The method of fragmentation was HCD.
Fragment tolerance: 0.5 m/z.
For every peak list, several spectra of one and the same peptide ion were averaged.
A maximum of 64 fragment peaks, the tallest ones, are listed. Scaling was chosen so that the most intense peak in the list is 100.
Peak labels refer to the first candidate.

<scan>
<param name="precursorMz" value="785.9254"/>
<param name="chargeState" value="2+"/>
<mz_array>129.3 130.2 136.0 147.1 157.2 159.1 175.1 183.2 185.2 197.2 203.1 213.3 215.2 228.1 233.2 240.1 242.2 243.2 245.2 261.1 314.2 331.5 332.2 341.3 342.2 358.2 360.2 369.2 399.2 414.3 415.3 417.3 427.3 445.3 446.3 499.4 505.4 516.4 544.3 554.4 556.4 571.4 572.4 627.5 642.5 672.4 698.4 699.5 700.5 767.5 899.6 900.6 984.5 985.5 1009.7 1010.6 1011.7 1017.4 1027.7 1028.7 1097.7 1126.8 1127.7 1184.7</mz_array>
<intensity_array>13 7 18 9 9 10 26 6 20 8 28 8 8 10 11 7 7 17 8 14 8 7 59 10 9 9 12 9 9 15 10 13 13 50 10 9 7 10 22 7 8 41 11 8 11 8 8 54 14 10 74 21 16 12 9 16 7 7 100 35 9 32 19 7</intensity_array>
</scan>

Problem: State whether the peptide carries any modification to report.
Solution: None to report.

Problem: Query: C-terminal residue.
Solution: Arginine, i.e. R.

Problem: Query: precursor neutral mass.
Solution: The m/z less the proton mass (1.00728), all multiplied by 2, is 1569.836 Da.

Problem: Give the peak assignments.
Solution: 571.4 = y5 | 642.5 = y6 +A | 699.5 = y7 +G | 899.6 = y9 +IS | 1027.7 = y10 +Q | 1126.8 = y11 +V | 203.1 = b2 +SD | 332.2 = b3 +E | 445.3 = b4 +L | 544.3 = b5 +V | 672.4 = b6 +Q | 1097.7 = b11 | 1184.7 = b12 +S | 157.2 = y1-H2O | 554.4 = y5-NH3 | 1009.7 = y10-H2O | 1010.6 = y10-NH3 | 505.4 = y10-H2O++ | 185.2 = b2-H2O | 314.2 = b3-H2O | 427.3 = b4-H2O | 767.5 = b7-H2O | 417.3 = a4 | 516.4 = a5 | 175.1 = a2 or y1 | 446.3 = b4 13C | 572.4 = y5 13C | 700.5 = y7 13C | 900.6 = y9 13C | 1011.7 = y10-NH3 13C | 1028.7 = y10 13C | 1127.7 = y11 13C

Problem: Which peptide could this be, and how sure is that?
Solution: SDELVQISGAPSLVR (prob. 99%)